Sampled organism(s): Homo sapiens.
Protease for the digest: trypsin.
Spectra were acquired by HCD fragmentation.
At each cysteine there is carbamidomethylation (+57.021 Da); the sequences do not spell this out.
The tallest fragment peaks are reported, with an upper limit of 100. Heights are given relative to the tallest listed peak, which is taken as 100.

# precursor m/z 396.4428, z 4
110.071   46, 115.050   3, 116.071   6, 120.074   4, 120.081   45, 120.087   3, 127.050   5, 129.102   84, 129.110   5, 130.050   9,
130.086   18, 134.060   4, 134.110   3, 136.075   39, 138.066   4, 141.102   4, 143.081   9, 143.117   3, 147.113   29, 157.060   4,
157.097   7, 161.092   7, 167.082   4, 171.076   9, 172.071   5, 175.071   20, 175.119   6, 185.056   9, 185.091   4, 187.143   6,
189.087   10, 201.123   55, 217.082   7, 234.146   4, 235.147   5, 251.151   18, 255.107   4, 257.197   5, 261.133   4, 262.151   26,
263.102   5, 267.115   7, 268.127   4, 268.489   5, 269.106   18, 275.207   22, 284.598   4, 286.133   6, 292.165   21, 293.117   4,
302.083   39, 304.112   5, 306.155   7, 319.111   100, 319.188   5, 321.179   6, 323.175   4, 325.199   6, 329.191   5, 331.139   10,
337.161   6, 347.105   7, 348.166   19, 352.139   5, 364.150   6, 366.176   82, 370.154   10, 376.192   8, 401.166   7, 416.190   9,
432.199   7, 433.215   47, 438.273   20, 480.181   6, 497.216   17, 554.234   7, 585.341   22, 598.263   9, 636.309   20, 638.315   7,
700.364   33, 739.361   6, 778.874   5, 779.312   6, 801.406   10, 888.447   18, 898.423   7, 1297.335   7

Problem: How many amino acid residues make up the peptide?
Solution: Length: 13 residues.

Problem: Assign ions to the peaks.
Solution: Imm-H = 110.071, Imm-F = 120.081, y1-H2O = 129.102, y1-NH3 = 130.086, Imm-Y = 136.075, y1 = 147.113, a2 = 201.123, y2-H2O = 257.197, y2 = 275.207, internal STD = 304.112, b6²⁺ = 348.166, internal TDF = 364.150, b3 = 366.176, internal HMT = 370.154, internal PSTD = 401.166, y3 = 438.273, b4 = 497.216, y4 = 585.341, b5 = 598.263, y5 = 700.364, y6 = 801.406, y7 = 888.447

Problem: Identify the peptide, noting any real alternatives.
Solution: DIHMTPSTDFYKK - high

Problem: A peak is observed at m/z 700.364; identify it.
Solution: That peak, m/z 700.364, is y5: the last 5 residues (DFYKK), charge 1+.